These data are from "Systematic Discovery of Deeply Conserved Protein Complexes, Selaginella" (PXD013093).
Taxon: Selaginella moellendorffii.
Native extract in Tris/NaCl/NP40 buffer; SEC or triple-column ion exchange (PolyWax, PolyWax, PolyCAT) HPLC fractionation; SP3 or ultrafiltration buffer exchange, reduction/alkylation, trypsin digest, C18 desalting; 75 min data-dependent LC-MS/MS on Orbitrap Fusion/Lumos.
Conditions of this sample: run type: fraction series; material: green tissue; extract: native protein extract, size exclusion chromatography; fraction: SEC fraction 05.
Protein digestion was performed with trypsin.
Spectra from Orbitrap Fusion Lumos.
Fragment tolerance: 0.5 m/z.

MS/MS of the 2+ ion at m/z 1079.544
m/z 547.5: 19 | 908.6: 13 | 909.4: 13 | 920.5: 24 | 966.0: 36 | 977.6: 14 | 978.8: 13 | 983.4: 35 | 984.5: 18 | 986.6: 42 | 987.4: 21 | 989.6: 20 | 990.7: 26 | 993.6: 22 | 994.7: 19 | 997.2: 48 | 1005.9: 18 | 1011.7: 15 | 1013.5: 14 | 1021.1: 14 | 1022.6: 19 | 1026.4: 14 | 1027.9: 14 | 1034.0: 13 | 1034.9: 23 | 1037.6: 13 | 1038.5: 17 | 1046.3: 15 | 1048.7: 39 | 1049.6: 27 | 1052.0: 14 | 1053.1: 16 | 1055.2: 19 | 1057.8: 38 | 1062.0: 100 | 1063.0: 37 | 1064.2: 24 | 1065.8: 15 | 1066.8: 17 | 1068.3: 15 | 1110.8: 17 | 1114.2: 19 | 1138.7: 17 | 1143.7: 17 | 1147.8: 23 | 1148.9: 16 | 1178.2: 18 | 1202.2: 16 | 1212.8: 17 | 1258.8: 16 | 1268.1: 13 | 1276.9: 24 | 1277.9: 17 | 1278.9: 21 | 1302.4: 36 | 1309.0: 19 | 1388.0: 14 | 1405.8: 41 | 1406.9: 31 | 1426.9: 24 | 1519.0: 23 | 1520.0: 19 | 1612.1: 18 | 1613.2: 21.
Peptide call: DILNALIEEVKEEDGDVEK
How sure: 99%
Modifications: none
Formula: C92H152N22O37
Theoretical neutral mass: 2157.0689 Da
Matched intensity: 32%
Bond coverage: 9 of 18
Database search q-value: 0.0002
Stretches of unproven order: D1-I2, N4-L6, E12-D14, G15-K19
Ions assigned: 547.5 is y5 | 909.4 is y16^2+ | 920.5 is y8 | 966.0 is y17^2+ | 993.6 is b9-H2O | 1011.7 is b9 | 1048.7 is y9 | 1049.6 is y9 M+1 | 1110.8 is b10 | 1147.8 is y10 | 1148.9 is y10 M+1 | 1258.8 is y11-H2O | 1276.9 is y11 | 1277.9 is y11 M+1 | 1405.8 is y12 | 1406.9 is y12 M+1 | 1519.0 is y13 | 1520.0 is y13 M+1 | 1612.1 is b14 | 1613.2 is b14 M+1